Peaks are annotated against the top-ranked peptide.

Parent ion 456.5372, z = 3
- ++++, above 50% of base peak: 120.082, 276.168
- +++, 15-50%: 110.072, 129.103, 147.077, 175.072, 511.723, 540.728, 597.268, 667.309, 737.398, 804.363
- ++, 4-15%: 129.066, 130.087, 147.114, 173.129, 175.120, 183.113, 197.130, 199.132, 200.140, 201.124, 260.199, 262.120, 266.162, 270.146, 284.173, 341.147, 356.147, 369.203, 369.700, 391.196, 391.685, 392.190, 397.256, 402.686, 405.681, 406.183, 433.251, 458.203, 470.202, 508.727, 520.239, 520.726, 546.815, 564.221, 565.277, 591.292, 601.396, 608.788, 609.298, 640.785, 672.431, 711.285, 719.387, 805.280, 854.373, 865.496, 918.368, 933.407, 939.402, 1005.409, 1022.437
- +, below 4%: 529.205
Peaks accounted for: y1 = 175.120, y2 = 276.168, y3 = 391.196, y4 = 520.239, y5 = 667.309, y6 = 804.363, y6^2+ = 402.686, y7 = 933.407, y8^2+ = 540.728, y9^2+ = 597.268, y10^2+ = 640.785, b2 = 175.072, y7-H2O^2+ = 458.203, y8-CH4SO^2+ = 508.727, y10-CH4SO^2+ = 608.788, b3-H2O = 270.146, a2 = 147.077, internal-SL-CO = 173.129, internal-SL-H2O = 183.113, internal-SL = 201.124, internal-HFED = 529.205, imm H = 110.072, imm F = 120.082
Best match: SSLM(+15.99)EHFEDTR
Chance of being right: 99%
Could also be: none found
PTMs: oxidation on M4
Calculated mass: 1366.5823 Da
Precursor error: +5.4 ppm
Intensity explained: 53%
Bonds covered: 10 of 10
Protein: HAUS augmin-like complex subunit 7 (HAUS7, Q99871)
Residues: 148-158
Organism: Homo sapiens

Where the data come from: The sample is from Homo sapiens. The fragments were produced by HCD.